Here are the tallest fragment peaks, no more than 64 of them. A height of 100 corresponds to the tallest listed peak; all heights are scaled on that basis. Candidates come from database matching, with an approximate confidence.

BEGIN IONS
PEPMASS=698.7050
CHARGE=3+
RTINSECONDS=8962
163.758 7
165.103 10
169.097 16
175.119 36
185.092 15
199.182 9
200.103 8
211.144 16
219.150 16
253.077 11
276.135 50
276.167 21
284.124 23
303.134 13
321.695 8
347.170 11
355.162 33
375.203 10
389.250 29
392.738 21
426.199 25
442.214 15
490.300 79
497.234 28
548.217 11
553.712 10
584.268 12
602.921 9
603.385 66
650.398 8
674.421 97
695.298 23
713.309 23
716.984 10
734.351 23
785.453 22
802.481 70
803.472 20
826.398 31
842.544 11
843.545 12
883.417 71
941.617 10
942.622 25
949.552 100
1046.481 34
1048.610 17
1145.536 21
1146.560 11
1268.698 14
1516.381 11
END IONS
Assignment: DPAAAASELGYVFQAITLTR
Assignment confidence: very strong
Calculated mass: 2093.0793 Da; Matched intensity: 79%; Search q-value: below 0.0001; Protein: Uroporphyrinogen decarboxylase (Urod, P70697); Protein positions: 123-142; Species: Mus musculus; Observed mass: 2093.093 Da
Assignments:
m/z 169.097: PA internal
m/z 175.119: y1
m/z 185.092: a2
m/z 200.103: QA internal
m/z 276.135: FQ internal
m/z 276.167: y2
m/z 284.124: b3
m/z 347.170: FQA internal
m/z 355.162: b4
m/z 375.203: VFQ internal
m/z 389.250: y3
m/z 392.738: y7-H2O(2+)
m/z 426.199: b5
m/z 490.300: y4
m/z 497.234: b6
m/z 584.268: b7
m/z 603.385: y5
m/z 674.421: y6
m/z 695.298: b8-H2O
m/z 713.309: b8
m/z 785.453: y7-NH3
m/z 802.481: y7
m/z 826.398: b9
m/z 883.417: b10
m/z 949.552: y8
m/z 1046.481: b11
m/z 1048.610: y9
m/z 1145.536: b12
m/z 1268.698: y11

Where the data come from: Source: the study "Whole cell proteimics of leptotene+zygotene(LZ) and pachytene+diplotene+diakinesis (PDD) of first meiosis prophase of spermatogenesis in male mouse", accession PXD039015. Sample origin: Mus musculus. Proteins were subjected to digestion with trypsin. Note that the data were acquired on Q Exactive Plus with HCD fragmentation.